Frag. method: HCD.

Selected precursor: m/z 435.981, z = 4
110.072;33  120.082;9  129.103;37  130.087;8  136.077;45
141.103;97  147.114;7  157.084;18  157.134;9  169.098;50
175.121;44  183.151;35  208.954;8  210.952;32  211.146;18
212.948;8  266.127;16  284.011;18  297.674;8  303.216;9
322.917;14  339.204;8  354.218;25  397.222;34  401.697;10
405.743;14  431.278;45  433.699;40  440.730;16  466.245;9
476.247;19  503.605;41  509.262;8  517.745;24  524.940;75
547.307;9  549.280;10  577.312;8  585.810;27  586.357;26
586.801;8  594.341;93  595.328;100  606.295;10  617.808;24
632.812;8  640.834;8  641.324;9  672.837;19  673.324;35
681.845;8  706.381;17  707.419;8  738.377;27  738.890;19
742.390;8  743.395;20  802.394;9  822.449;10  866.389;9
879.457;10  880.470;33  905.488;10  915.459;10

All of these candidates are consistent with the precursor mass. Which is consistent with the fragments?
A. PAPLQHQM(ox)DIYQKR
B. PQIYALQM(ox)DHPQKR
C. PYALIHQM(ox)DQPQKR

Choose A, PAPLQHQM(ox)DIYQKR.

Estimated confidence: confident
Ion assignments: 110.07 -> imm. H, 136.08 -> imm. Y, 141.10 -> a2, 169.10 -> b2, 175.12 -> y1, 183.15 -> PL-CO internal, 211.15 -> PL internal, 266.13 -> QH internal, 297.67 -> y4++, 303.22 -> y2, 339.20 -> PLQ internal, 354.22 -> y5++, 431.28 -> y3, 476.25 -> y7-H2O++, 517.75 -> b9++, 524.94 -> y12+++, 549.28 -> y8++, 577.31 -> y4-NH3, 585.81 -> y9-CH4SO++, 594.34 -> y4, 617.81 -> y9++, 672.84 -> y10-H2O++, 673.32 -> y10-NH3++, 681.85 -> y10++, 706.38 -> y11-CH4SO++, 707.42 -> y5, 738.38 -> y11++, 822.45 -> y6, 905.49 -> y7-CH4SO